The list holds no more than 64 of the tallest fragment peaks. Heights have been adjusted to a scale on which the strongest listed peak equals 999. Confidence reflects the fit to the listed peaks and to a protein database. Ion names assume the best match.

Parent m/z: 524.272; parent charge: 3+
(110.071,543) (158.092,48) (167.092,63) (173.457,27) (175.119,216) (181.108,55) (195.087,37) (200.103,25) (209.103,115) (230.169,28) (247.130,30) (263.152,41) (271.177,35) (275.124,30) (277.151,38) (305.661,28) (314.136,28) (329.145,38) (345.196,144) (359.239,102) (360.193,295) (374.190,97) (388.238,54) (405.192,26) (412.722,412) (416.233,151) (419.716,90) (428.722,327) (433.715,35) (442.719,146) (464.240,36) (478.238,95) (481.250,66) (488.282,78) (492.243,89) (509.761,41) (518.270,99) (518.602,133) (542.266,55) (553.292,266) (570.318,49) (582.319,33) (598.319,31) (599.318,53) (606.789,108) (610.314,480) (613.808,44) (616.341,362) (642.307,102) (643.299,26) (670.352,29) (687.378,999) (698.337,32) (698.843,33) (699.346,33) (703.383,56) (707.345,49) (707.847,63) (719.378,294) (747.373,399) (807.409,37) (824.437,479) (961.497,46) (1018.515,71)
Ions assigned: [(175.12, "y1 +R"), (359.24, "y3 +AL"), (488.28, "y4 +E"), (616.34, "y5 +Q"), (687.38, "y6 +A"), (824.44, "y7 +H"), (412.72, "y7++"), (961.50, "y8 +H"), (481.25, "y8++"), (1018.52, "y9 +G"), (509.76, "y9++"), (613.81, "y11++ +AH"), (345.20, "b1 +(+229.16)-D"), (416.23, "b2 +A"), (553.29, "b3 +H"), (277.15, "b3++"), (610.31, "b4 +G"), (305.66, "b4++"), (747.37, "b5 +H"), (374.19, "b5++"), (442.72, "b6++ +H"), (478.24, "b7++ +A"), (542.27, "b8++ +Q"), (606.79, "b9++ +E"), (642.31, "b10++ +A"), (698.84, "b11++ +L"), (158.09, "y1-NH3"), (271.18, "y2-NH3"), (599.32, "y5-NH3"), (670.35, "y6-NH3"), (807.41, "y7-NH3"), (433.72, "b6-H2O++"), (388.24, "a2"), (582.32, "a4"), (719.38, "a5"), (518.27, "p-H2O+++"), (167.09, "HG-CO internal"), (181.11, "AH-CO internal"), (195.09, "HG internal"), (200.10, "AQ internal"), (209.10, "AH internal"), (247.13, "HH-CO internal"), (275.12, "HH internal"), (329.15, "AQE internal"), (110.07, "imm. H"), (230.17, "whole tag"), (518.60, "p-H2O+++ isotope"), (699.35, "b11++ isotope")]
Top candidate: (+229.16)-DAHGHHAQEALR
Assignment confidence: 0.99
Modifications: a TMT 6/10/11-plex tag on the N-terminus
Calculated mass: 1569.7963 Da
Explained intensity: 85%
Bonds covered: 11 of 11
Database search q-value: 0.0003
Residues whose order the peaks leave open: none

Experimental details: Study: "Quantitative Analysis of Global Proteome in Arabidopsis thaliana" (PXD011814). Taxonomy: Arabidopsis thaliana. Conditions of this sample: material: seedling. The protease here was trypsin. Measured on Q Exactive (HCD).